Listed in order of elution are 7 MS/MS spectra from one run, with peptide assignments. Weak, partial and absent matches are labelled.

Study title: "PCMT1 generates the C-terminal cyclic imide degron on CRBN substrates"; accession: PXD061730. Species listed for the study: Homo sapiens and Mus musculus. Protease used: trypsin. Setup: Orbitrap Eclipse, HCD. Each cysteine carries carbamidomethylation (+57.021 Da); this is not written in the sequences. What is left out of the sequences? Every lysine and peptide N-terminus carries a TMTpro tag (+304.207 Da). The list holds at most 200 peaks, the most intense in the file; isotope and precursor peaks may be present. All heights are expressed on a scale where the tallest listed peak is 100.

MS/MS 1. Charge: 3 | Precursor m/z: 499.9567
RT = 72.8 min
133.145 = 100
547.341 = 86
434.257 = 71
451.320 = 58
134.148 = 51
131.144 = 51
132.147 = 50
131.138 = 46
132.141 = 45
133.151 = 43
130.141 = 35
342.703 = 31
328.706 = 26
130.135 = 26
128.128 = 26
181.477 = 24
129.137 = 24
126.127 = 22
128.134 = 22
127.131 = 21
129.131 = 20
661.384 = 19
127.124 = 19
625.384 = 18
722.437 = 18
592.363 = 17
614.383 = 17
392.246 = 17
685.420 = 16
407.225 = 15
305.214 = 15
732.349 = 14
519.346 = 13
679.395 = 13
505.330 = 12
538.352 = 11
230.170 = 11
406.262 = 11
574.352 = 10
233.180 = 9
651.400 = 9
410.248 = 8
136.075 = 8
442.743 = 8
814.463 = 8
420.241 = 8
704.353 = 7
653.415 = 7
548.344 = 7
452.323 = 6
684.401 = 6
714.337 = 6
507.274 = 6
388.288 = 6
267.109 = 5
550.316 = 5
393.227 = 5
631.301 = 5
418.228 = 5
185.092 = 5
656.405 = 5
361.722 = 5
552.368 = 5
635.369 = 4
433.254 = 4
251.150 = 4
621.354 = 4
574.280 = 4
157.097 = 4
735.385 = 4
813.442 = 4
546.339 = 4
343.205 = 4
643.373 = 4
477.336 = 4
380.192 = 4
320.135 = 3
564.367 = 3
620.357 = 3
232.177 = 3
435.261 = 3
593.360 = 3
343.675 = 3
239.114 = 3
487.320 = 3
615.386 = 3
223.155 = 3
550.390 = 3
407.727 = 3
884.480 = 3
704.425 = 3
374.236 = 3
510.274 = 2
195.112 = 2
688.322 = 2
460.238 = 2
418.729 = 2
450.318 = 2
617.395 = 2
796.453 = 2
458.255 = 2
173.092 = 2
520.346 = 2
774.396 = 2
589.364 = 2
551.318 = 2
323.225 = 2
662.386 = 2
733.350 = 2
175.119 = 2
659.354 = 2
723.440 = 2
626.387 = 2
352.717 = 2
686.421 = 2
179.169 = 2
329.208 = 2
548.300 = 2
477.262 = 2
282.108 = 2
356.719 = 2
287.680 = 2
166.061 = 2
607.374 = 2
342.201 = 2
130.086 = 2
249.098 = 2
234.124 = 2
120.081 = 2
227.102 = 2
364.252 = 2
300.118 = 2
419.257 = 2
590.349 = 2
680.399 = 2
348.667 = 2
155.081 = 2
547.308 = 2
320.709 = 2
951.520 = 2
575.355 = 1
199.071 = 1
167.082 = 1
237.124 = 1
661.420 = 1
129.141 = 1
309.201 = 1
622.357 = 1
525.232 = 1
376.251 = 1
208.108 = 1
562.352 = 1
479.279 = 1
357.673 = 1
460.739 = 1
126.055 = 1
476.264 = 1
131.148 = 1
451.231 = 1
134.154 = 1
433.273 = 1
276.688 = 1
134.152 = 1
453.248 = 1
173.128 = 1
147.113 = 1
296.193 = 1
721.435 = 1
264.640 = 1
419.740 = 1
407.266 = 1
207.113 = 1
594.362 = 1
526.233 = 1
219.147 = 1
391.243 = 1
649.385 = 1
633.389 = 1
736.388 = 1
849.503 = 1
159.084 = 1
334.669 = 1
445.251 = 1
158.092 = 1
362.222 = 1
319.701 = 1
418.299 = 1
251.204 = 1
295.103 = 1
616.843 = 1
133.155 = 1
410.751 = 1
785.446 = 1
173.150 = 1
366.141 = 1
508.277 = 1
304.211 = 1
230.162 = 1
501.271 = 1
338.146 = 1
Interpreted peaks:
451.320: y(1)
614.383: y(2)
685.420: y(3)
814.463: y(4)
951.520: y(5)
476.264: y(5)(2+)
434.257: b(1)
547.341: b(2)
684.401: b(3)
342.703: b(3)(2+)
813.442: b(4)
407.225: b(4)(2+)
884.480: b(5)
442.743: b(5)(2+)
796.453: y(4)-H2O
406.262: a(1)
519.346: a(2)
656.405: a(3)
785.446: a(4)
223.155: int. LH-CO
239.114: int. HE-CO
249.098: int. HE-H2O
251.150: int. LH
267.109: int. HE
320.135: int. HEA-H2O
338.146: int. HEA
380.192: int. LHE
451.231: int. LHEA
136.075: imm. Y
305.214: intact tag
126.127: tag reporter
127.124: tag reporter
127.131: tag reporter
128.128: tag reporter
128.134: tag reporter
129.131: tag reporter
129.137: tag reporter
129.141: tag reporter
130.135: tag reporter
130.141: tag reporter
131.138: tag reporter
131.144: tag reporter
131.148: tag reporter
132.141: tag reporter
132.147: tag reporter
133.145: tag reporter
133.151: tag reporter
133.155: tag reporter
134.148: tag reporter
134.152: tag reporter
134.154: tag reporter
343.205: b(3)(2+)+i
407.266: a(1)+i
407.727: b(4)(2+)+i
435.261: b(1)+i
452.323: y(1)+i
520.346: a(2)+i
548.344: b(2)+i
615.386: y(2)+i
686.421: y(3)+i
Interpretation: ELHEAYK
Confidence: very strong

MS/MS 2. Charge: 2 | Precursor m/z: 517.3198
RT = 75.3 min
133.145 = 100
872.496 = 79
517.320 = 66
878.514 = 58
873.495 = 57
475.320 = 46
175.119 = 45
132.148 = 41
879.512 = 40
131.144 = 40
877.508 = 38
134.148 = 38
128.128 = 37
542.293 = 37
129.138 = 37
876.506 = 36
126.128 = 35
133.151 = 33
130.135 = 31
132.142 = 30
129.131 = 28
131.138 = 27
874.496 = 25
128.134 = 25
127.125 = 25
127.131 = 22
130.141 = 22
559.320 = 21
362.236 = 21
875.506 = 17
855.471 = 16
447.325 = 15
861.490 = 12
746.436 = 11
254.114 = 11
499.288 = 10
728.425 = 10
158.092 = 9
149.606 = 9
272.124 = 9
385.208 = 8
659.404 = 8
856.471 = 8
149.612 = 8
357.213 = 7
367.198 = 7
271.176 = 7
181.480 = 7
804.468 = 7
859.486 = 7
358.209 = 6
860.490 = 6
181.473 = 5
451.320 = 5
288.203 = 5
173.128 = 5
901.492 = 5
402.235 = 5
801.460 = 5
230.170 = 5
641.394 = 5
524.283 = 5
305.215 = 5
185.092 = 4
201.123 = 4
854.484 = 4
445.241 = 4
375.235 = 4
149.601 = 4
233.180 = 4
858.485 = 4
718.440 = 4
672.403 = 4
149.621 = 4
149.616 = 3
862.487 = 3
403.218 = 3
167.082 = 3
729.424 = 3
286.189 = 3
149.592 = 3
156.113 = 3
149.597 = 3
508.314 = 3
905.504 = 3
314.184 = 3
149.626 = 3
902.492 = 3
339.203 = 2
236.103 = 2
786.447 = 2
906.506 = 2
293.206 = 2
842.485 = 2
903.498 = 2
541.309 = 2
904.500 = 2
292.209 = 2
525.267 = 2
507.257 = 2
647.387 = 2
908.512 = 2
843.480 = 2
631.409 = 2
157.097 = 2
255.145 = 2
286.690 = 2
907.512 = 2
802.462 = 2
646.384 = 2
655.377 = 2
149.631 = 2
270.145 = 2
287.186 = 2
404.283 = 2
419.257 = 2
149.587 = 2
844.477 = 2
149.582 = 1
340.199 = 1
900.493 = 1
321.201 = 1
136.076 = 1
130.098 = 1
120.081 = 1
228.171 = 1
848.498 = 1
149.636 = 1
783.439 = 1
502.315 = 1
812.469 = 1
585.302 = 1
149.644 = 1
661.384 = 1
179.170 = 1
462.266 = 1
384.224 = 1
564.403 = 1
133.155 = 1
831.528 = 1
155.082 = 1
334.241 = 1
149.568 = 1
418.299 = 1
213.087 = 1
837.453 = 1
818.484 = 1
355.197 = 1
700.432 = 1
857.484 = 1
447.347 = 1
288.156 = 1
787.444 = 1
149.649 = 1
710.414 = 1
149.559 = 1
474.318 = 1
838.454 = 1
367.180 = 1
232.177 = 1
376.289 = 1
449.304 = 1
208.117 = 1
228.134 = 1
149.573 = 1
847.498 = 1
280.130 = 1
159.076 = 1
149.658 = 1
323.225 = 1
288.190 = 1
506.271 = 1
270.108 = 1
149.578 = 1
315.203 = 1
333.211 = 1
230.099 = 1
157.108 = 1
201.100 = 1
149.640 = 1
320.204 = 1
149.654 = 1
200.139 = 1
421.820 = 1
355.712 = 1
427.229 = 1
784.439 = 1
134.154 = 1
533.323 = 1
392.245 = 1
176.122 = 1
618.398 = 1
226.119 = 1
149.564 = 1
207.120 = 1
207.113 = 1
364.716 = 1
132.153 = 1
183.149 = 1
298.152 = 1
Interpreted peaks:
175.119: y(1)
288.203: y(2)
375.235: y(3)
462.266: y(4)
559.320: y(5)
672.403: y(6)
362.236: b(1)
475.320: b(2)
659.404: b(4)
746.436: b(5)
157.108: y(1)-H2O
158.092: y(1)-NH3
271.176: y(2)-NH3
358.209: y(3)-NH3
445.241: y(4)-NH3
541.309: y(5)-H2O
542.293: y(5)-NH3
655.377: y(6)-NH3
641.394: b(4)-H2O
728.425: b(5)-H2O
334.241: a(1)
447.325: a(2)
631.409: a(4)
718.440: a(5)
508.314: precursor-H2O(2+)
517.320: precursor(2+)
254.114: int. PSS-H2O
270.145: int. SSL-H2O
272.124: int. PSS
288.156: int. SSL
385.208: int. IPSS
305.215: intact tag
126.128: tag reporter
127.125: tag reporter
127.131: tag reporter
128.128: tag reporter
128.134: tag reporter
129.131: tag reporter
129.138: tag reporter
130.135: tag reporter
130.141: tag reporter
131.138: tag reporter
131.144: tag reporter
132.142: tag reporter
132.148: tag reporter
132.153: tag reporter
133.145: tag reporter
133.151: tag reporter
133.155: tag reporter
134.148: tag reporter
134.154: tag reporter
176.122: y(1)+i
729.424: b(5)-H2O+i
Interpretation: GIPSSLR
Confidence: strong

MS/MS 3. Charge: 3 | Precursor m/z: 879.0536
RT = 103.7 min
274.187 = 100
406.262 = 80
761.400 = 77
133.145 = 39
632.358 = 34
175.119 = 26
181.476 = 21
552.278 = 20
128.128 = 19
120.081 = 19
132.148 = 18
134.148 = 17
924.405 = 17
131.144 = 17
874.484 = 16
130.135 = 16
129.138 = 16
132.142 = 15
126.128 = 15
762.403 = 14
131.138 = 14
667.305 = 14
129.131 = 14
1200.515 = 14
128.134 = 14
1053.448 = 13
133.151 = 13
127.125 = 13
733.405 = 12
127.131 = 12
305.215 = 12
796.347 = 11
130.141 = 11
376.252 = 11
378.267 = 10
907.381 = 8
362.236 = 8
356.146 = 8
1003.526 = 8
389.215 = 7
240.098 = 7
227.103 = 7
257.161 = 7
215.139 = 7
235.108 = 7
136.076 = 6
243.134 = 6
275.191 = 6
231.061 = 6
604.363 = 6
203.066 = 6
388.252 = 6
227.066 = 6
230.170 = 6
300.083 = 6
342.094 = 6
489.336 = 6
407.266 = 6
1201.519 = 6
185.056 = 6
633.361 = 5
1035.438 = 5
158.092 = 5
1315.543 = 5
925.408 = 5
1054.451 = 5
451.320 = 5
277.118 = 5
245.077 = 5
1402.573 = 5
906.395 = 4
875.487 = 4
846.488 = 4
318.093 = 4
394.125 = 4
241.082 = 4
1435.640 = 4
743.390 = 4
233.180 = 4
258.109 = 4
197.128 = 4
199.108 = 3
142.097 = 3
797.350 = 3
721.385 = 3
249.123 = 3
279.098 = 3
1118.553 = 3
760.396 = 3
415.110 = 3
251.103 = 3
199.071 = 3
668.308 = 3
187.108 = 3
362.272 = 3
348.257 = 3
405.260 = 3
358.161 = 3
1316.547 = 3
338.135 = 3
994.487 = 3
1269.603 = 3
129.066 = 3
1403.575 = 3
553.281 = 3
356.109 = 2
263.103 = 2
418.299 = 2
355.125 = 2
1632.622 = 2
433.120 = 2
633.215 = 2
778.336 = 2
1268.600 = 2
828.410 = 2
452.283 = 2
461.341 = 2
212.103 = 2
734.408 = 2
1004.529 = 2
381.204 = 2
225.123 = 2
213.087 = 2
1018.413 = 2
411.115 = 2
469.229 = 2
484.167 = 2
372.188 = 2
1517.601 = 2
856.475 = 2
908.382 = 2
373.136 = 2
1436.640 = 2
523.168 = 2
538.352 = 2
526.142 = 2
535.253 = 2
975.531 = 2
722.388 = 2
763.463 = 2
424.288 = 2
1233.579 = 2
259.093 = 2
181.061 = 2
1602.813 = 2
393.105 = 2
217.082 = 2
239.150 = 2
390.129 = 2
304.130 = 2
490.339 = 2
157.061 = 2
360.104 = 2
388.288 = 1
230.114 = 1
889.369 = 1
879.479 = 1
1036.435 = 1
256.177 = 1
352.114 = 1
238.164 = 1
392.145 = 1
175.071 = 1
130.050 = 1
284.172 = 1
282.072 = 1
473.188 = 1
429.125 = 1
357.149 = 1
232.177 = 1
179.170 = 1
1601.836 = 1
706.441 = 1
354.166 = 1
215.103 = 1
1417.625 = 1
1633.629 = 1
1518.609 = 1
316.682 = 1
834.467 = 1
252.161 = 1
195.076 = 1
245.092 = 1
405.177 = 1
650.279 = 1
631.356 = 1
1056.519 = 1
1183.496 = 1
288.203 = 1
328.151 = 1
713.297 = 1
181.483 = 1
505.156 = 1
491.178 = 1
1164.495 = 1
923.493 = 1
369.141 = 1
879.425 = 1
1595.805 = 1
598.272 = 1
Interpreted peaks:
175.119: y(1)
274.187: y(2)
389.215: y(3)
552.278: y(4)
667.305: y(5)
796.347: y(6)
924.405: y(7)
1053.448: y(8)
1200.515: y(9)
1315.543: y(10)
1402.573: y(11)
1517.601: y(12)
1632.622: y(13)
406.262: b(1)
632.358: b(3)
761.400: b(4)
874.484: b(5)
1003.526: b(6)
1118.553: b(7)
1233.579: b(8)
1435.640: b(10)
158.092: y(1)-NH3
256.177: y(2)-H2O
257.161: y(2)-NH3
372.188: y(3)-NH3
535.253: y(4)-NH3
650.279: y(5)-NH3
778.336: y(6)-H2O
906.395: y(7)-H2O
907.381: y(7)-NH3
1035.438: y(8)-H2O
1183.496: y(9)-NH3
743.390: b(4)-H2O
856.475: b(5)-H2O
1417.625: b(10)-H2O
378.267: a(1)
604.363: a(3)
733.405: a(4)
846.488: a(5)
975.531: a(6)
175.071: int. DS-CO
185.056: int. DS-H2O
187.108: int. DV-CO
199.108: int. PE-CO
203.066: int. DS
215.103: int. DV
215.139: int. EL-CO
217.082: int. ED-CO
225.123: int. EL-H2O
227.066: int. ED-H2O
227.103: int. PE
230.114: int. EQ-CO
231.061: int. DD
235.108: int. DF-CO
240.098: int. EQ-H2O
241.082: int. EE-H2O
243.134: int. EL
245.077: int. ED
249.123: int. FE-CO
251.103: int. DY-CO
258.109: int. EQ
259.093: int. EE
263.103: int. DF
277.118: int. FE
279.098: int. DY
300.083: int. DDS-H2O
318.093: int. DDS
338.135: int. PEE-H2O
342.094: int. EDD-H2O
355.125: int. QED-H2O
356.146: int. PEE
358.161: int. LED
360.104: int. EDD
373.136: int. QED
392.145: int. DFE
394.125: int. DYD
405.177: int. FEQ
433.120: int. DDSD
469.229: int. PEEL
473.188: int. LEDD
523.168: int. EDYD
598.272: int. PEELE
713.297: int. PEELED
120.081: imm. F
136.076: imm. Y
305.215: intact tag
126.128: tag reporter
127.125: tag reporter
127.131: tag reporter
128.128: tag reporter
128.134: tag reporter
129.131: tag reporter
129.138: tag reporter
130.135: tag reporter
130.141: tag reporter
131.138: tag reporter
131.144: tag reporter
132.142: tag reporter
132.148: tag reporter
133.145: tag reporter
133.151: tag reporter
134.148: tag reporter
275.191: y(2)+i
357.149: int. PEE+i
407.266: b(1)+i
553.281: y(4)+i
633.361: b(3)+i
668.308: y(5)+i
734.408: a(4)+i
762.403: b(4)+i
797.350: y(6)+i
875.487: b(5)+i
908.382: y(7)-NH3+i
925.408: y(7)+i
1004.529: b(6)+i
1036.435: y(8)-H2O+i
1054.451: y(8)+i
1201.519: y(9)+i
1316.547: y(10)+i
1403.575: y(11)+i
1436.640: b(10)+i
1518.609: y(12)+i
1633.629: y(13)+i
Interpretation: TPEELEDDSDFEQEDYDVR
Confidence: very strong

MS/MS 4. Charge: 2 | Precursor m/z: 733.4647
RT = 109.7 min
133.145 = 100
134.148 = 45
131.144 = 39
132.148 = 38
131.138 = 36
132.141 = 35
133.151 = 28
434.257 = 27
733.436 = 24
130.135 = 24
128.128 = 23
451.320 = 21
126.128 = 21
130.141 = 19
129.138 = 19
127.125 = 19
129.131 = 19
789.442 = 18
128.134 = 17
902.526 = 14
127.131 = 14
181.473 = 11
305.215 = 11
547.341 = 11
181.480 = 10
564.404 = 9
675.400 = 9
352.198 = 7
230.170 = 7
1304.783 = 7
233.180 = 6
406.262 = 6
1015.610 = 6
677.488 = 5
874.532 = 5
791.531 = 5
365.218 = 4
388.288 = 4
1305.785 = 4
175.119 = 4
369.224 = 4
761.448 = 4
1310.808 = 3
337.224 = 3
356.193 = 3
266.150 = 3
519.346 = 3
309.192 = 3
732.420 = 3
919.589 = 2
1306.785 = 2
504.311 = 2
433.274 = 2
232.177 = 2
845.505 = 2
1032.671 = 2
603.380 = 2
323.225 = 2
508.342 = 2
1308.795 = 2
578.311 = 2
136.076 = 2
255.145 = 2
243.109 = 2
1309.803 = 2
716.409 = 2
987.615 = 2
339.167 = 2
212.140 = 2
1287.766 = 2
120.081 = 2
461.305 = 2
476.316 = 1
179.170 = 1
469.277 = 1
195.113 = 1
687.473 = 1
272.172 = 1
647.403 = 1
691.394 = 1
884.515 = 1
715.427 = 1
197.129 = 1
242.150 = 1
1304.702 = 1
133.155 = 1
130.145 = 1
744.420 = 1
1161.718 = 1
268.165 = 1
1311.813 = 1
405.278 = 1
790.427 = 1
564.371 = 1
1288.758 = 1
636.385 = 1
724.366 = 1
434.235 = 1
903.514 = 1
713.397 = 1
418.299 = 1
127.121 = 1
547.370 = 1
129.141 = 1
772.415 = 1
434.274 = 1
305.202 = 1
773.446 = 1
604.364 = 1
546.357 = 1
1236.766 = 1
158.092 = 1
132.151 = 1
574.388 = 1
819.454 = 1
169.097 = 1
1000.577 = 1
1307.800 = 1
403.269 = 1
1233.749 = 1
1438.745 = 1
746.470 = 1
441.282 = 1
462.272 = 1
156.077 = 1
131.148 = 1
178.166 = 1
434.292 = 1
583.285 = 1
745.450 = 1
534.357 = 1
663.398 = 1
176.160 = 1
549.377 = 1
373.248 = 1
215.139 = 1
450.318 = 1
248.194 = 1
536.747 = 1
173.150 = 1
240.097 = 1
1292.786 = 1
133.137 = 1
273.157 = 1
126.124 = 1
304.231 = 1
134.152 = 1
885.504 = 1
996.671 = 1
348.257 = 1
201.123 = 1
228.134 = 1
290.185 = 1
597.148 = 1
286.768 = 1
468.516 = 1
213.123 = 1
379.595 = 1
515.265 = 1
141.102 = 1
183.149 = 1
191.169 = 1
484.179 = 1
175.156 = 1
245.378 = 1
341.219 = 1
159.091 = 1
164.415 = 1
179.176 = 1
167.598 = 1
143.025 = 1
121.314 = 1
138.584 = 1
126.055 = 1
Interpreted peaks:
451.320: y(1)
564.404: y(2)
677.488: y(3)
791.531: y(4)
919.589: y(5)
1032.671: y(6)
434.257: b(1)
547.341: b(2)
675.400: b(3)
789.442: b(4)
902.526: b(5)
1015.610: b(6)
434.292: y(1)-NH3
772.415: b(4)-NH3
884.515: b(5)-H2O
885.504: b(5)-NH3
406.262: a(1)
519.346: a(2)
647.403: a(3)
761.448: a(4)
874.532: a(5)
987.615: a(6)
228.134: int. NL
242.150: int. LQ
243.109: int. QN
341.219: int. NLL
356.193: int. LQN
469.277: int. LQNL
305.215: intact tag
126.124: tag reporter
126.128: tag reporter
127.121: tag reporter
127.125: tag reporter
127.131: tag reporter
128.128: tag reporter
128.134: tag reporter
129.131: tag reporter
129.138: tag reporter
129.141: tag reporter
130.135: tag reporter
130.141: tag reporter
130.145: tag reporter
131.138: tag reporter
131.144: tag reporter
131.148: tag reporter
132.141: tag reporter
132.148: tag reporter
132.151: tag reporter
133.137: tag reporter
133.145: tag reporter
133.151: tag reporter
133.155: tag reporter
134.148: tag reporter
134.152: tag reporter
Interpretation: ELQNLLK
Confidence: moderate
Other contenders: EIQNLIK (very weak)

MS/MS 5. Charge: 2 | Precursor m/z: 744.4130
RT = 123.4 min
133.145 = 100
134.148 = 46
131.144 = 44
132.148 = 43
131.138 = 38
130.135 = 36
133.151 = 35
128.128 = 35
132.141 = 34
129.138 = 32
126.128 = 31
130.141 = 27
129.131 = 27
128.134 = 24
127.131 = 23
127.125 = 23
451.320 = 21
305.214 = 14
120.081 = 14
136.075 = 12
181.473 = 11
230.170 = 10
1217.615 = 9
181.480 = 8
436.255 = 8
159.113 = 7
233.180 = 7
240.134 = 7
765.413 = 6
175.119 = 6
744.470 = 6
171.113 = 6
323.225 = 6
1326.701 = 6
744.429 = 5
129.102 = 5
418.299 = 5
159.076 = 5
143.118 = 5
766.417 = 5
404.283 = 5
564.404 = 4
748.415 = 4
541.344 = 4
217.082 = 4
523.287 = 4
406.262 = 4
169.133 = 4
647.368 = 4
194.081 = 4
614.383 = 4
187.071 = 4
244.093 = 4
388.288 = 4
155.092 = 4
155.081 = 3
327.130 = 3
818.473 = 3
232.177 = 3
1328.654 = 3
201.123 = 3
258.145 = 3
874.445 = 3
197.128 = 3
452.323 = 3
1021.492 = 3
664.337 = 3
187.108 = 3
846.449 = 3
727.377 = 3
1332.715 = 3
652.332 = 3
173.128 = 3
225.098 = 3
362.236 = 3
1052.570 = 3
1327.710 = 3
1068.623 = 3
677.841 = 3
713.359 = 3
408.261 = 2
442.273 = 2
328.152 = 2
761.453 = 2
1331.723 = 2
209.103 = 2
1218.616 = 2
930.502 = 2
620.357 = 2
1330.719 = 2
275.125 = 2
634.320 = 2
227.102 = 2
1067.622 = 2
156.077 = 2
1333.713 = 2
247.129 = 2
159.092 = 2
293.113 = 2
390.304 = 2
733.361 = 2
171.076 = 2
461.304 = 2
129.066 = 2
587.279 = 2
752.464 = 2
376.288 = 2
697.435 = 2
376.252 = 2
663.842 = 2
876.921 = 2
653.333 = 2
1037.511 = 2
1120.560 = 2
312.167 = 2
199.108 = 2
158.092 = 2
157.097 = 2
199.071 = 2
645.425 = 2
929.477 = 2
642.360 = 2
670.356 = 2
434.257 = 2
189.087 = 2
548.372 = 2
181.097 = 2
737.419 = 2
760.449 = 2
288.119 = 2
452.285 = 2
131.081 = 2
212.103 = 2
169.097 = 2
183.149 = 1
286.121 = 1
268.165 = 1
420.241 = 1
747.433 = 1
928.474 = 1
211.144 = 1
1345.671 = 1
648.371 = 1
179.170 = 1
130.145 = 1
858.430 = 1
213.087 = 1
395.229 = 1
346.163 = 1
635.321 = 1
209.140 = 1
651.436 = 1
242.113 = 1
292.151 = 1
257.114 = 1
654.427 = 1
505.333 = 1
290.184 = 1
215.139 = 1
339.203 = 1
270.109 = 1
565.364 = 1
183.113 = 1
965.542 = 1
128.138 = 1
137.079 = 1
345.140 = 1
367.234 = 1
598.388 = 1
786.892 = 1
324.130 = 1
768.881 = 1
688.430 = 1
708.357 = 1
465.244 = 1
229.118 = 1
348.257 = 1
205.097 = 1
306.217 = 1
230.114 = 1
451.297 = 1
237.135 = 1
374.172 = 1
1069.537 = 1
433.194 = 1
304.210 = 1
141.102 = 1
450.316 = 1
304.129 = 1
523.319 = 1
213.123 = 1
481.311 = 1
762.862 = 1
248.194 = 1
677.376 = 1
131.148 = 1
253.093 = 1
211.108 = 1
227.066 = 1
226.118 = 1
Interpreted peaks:
451.320: y(1)
614.383: y(2)
761.453: y(3)
818.473: y(4)
965.542: y(5)
1052.570: y(6)
436.255: b(1)
523.287: b(2)
670.356: b(3)
727.377: b(4)
874.445: b(5)
1037.511: b(6)
408.261: a(1)
642.360: a(3)
846.449: a(5)
120.081: imm. F
136.075: imm. Y
305.214: intact tag
126.128: tag reporter
127.125: tag reporter
127.131: tag reporter
128.128: tag reporter
128.134: tag reporter
128.138: tag reporter
129.131: tag reporter
129.138: tag reporter
130.135: tag reporter
130.141: tag reporter
130.145: tag reporter
131.138: tag reporter
131.144: tag reporter
131.148: tag reporter
132.141: tag reporter
132.148: tag reporter
133.145: tag reporter
133.151: tag reporter
134.148: tag reporter
137.079: imm. Y+i
306.217: intact tag+i
452.323: y(1)+i
Interpretation: MSFGFYK
Confidence: very strong

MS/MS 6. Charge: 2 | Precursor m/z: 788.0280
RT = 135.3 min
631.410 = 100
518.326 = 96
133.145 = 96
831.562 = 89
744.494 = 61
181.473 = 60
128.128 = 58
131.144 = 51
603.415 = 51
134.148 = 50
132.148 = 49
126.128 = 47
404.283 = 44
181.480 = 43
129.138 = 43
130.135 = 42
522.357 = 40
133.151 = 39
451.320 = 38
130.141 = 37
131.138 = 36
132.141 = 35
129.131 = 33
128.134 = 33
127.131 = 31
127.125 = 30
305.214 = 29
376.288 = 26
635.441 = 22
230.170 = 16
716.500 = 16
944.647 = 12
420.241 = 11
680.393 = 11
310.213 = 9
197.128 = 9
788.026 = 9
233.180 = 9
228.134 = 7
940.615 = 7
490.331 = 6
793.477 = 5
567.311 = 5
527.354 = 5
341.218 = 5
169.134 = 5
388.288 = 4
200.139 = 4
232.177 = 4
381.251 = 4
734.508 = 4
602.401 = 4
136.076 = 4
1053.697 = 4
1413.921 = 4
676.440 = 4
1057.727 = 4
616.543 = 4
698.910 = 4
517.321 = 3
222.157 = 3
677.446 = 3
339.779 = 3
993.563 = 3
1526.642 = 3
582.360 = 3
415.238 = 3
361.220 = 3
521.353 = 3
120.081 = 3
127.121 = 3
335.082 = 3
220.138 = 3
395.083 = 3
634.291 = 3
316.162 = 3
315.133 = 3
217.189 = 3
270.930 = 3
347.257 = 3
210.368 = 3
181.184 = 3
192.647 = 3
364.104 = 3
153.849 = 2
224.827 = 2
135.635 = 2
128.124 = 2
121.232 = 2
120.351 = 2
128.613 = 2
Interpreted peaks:
451.320: y(1)
522.357: y(2)
635.441: y(3)
734.508: y(4)
831.562: y(5)
944.647: y(6)
1057.727: y(7)
404.283: b(1)
518.326: b(2)
631.410: b(3)
744.494: b(4)
940.615: b(6)
1053.697: b(7)
716.500: y(4)-H2O
376.288: a(1)
490.331: a(2)
603.415: a(3)
788.026: precursor(2+)
169.134: int. PV-CO
197.128: int. PV
200.139: int. NI-CO
228.134: int. NI
310.213: int. IPV
341.218: int. NII
381.251: int. PVIA
305.214: intact tag
126.128: tag reporter
127.121: tag reporter
127.125: tag reporter
127.131: tag reporter
128.124: tag reporter
128.128: tag reporter
128.134: tag reporter
129.131: tag reporter
129.138: tag reporter
130.135: tag reporter
130.141: tag reporter
131.138: tag reporter
131.144: tag reporter
132.141: tag reporter
132.148: tag reporter
133.145: tag reporter
133.151: tag reporter
134.148: tag reporter
Interpretation: VNIIPVIAK
Confidence: very strong

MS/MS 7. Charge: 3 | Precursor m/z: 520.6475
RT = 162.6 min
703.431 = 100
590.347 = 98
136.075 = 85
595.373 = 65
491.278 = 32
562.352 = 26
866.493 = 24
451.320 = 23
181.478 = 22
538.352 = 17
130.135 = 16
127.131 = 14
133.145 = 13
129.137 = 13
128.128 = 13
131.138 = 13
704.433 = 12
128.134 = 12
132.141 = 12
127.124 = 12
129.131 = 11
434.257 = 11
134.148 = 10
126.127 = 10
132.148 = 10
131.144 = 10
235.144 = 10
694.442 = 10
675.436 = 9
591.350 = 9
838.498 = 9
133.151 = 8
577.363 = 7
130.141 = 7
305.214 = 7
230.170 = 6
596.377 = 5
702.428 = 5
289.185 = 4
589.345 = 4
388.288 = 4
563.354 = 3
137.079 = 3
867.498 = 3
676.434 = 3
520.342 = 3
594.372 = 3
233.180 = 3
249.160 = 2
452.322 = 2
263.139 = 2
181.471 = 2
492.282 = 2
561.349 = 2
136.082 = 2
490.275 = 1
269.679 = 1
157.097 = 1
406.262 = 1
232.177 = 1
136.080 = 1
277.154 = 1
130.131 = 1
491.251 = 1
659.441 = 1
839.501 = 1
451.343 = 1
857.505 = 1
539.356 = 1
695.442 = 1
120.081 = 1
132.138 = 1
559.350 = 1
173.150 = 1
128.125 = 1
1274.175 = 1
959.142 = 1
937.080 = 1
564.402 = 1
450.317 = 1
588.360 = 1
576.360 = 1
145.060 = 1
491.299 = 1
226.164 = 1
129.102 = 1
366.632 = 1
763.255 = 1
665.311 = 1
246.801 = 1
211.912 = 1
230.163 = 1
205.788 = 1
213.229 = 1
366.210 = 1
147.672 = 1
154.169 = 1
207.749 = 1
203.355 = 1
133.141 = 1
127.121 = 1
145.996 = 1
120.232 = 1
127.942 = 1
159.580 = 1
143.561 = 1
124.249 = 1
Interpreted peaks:
451.320: y(1)
226.164: y(1)(2+)
538.352: y(2)
269.679: y(2)(2+)
595.373: y(3)
694.442: y(4)
857.505: y(5)
434.257: b(1)
491.278: b(2)
590.347: b(3)
703.431: b(4)
866.493: b(5)
520.342: y(2)-H2O
577.363: y(3)-H2O
289.185: y(3)-H2O(2+)
676.434: y(4)-H2O
406.262: a(1)
562.352: a(3)
675.436: a(4)
838.498: a(5)
129.102: int. GV-CO
145.060: int. GS
157.097: int. GV
235.144: int. YV-CO
249.160: int. LY-CO
263.139: int. YV
277.154: int. LY
136.075: imm. Y
305.214: intact tag
126.127: tag reporter
127.121: tag reporter
127.124: tag reporter
127.131: tag reporter
128.125: tag reporter
128.128: tag reporter
128.134: tag reporter
129.131: tag reporter
129.137: tag reporter
130.131: tag reporter
130.135: tag reporter
130.141: tag reporter
131.138: tag reporter
131.144: tag reporter
132.138: tag reporter
132.141: tag reporter
132.148: tag reporter
133.141: tag reporter
133.145: tag reporter
133.151: tag reporter
134.148: tag reporter
137.079: imm. Y+i
452.322: y(1)+i
492.282: b(2)+i
539.356: y(2)+i
563.354: a(3)+i
591.350: b(3)+i
596.377: y(3)+i
695.442: y(4)+i
704.433: b(4)+i
839.501: a(5)+i
867.498: b(5)+i
Interpretation: EGVLYVGSK
Confidence: very strong